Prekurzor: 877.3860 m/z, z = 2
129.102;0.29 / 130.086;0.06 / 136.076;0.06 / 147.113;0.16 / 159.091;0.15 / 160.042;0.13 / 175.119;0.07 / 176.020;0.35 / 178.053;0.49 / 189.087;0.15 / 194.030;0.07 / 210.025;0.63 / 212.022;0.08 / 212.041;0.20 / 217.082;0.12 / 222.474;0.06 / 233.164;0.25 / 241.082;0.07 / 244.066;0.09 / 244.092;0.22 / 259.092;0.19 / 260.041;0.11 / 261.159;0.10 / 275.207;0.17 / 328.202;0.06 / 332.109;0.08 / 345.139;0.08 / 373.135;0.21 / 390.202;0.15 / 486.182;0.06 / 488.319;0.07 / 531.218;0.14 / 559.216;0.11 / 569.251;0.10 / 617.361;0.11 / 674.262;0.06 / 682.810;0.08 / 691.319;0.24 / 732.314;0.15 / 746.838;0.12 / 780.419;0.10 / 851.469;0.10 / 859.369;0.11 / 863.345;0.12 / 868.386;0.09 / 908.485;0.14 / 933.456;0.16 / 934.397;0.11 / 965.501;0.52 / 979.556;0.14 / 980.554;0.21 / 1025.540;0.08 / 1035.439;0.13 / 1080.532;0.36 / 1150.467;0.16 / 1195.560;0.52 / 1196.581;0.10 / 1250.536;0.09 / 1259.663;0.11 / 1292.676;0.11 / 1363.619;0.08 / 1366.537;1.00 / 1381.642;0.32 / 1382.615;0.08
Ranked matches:
1) GGEEWDDGGAYENVKK (confident)
Molecular formula: C75H108N20O29; Calculated mass: 1752.7591 Da; Error: -0.9 ppm; Bond coverage: 12 of 15; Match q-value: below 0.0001
Marked peaks: y11 1195.560; y9 965.501; y10 1080.532; y12 1381.642; y1-H2O 129.102; y12(2+) 691.319; b3 244.092; b4 373.135; y2 275.207; y1 147.113; imm W 159.091; y8 908.485; a5 531.218; y13-H2O(2+) 746.838; b5 559.216; y5 617.361; y6 780.419; y7 851.469; p-H2O(2+) 868.386; y12-H2O 1363.619; y12-NH3(2+) 682.810; a4 345.139; y4 488.319; y1-NH3 130.086; imm Y 136.076

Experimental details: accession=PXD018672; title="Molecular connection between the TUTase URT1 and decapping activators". The origin of the sample is Arabidopsis thaliana. Proteolysis was carried out with trypsin.